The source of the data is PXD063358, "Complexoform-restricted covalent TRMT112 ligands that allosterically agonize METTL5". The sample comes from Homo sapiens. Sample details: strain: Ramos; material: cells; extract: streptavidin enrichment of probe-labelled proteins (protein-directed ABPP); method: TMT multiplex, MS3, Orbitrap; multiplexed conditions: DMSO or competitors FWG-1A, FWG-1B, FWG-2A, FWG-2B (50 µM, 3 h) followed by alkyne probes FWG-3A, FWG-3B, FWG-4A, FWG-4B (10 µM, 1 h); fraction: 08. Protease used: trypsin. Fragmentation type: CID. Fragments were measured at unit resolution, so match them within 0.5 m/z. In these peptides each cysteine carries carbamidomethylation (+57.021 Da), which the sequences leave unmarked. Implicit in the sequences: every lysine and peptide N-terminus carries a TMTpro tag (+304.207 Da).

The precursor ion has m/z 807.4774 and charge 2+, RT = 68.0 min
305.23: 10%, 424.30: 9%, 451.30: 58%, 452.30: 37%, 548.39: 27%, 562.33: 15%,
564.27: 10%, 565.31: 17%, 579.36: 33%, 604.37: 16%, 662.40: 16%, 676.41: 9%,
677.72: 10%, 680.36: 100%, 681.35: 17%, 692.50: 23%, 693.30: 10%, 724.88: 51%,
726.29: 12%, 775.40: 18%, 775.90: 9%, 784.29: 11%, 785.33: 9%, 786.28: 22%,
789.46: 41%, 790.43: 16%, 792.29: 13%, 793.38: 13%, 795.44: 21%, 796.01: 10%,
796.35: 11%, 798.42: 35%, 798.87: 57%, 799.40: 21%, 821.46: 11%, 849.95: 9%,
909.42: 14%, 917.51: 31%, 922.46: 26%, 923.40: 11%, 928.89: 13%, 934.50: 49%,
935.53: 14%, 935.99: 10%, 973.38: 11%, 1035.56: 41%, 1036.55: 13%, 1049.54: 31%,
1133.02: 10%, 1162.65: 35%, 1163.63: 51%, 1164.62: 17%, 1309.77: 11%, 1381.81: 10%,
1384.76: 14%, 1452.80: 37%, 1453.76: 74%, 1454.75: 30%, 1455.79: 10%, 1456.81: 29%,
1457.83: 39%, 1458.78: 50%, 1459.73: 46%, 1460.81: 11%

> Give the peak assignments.
451.30 -> y1 +K; 579.36 -> y2 +Q; 692.50 -> y3 +L; 934.50 -> y5 +QN; 1049.54 -> y6 +D; 1162.65 -> y7 +L; 565.31 -> b2 +FL; 680.36 -> b3 +D; 922.46 -> b5 +QN; 1035.56 -> b6 +L; 1163.63 -> b7 +Q; 562.33 -> y2-NH3; 789.46 -> y4-NH3; 917.51 -> y5-NH3; 662.40 -> b3-H2O; 424.30 -> a1; 798.87 -> prec-H2O++; 681.35 -> b3 13C; 693.30 -> y3 13C; 923.40 -> b5 13C; 935.53 -> y5 13C; 1036.55 -> b6 13C; 1164.62 -> b7 13C

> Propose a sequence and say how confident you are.
FLDQNLQK
Match confidence: firm

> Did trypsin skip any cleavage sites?
No missed sites.

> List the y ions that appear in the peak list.
y1, y2, y3, y5, y6 and y7.